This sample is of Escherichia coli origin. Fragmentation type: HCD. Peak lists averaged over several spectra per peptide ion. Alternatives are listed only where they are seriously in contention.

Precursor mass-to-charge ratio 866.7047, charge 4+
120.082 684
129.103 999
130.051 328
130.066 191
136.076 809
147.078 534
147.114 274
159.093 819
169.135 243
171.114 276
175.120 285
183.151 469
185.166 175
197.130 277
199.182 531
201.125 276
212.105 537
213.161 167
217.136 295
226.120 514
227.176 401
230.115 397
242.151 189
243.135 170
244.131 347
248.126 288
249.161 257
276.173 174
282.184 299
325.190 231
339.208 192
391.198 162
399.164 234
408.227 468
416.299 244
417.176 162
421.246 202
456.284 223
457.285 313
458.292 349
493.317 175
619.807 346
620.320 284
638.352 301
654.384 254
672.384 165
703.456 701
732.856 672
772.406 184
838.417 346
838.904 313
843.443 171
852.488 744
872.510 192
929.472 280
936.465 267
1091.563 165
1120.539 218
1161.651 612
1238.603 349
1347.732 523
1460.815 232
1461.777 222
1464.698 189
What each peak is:
- y1-H2O, 129.103
- W immonium, 159.093
- Y immonium, 136.076
- y6, 703.456
- F immonium, 120.082
- b13²⁺, 732.856
- y10, 1161.651
- y11, 1347.732
- internal-GPA, 226.120
- b11, 1238.603
- b11²⁺, 619.807
- b15²⁺, 838.904
- internal-PIA, 282.184
- y1, 147.114
- a2, 249.161
- y12, 1460.815
- b13, 1464.698
- y4, 493.317
Likeliest peptide: YLHTLHTM[+15.9949]GPAPEPN[+0.9840]LTILWSEELPIAFKK (prob. 0.90)
Modified residues: oxidation on M8 and deamidation on N15
Calculated monoisotopic mass: 3462.7898 Da
Intensity explained: 40%
From protein: PFL-like enzyme TdcE (tdcE, P42632)
Protein's organism: Escherichia coli
Order not fixed by the main ion series: Y1-A11, P12-E13, P14-N15, L16-I18, S21-L24, P25-I26, A27-K29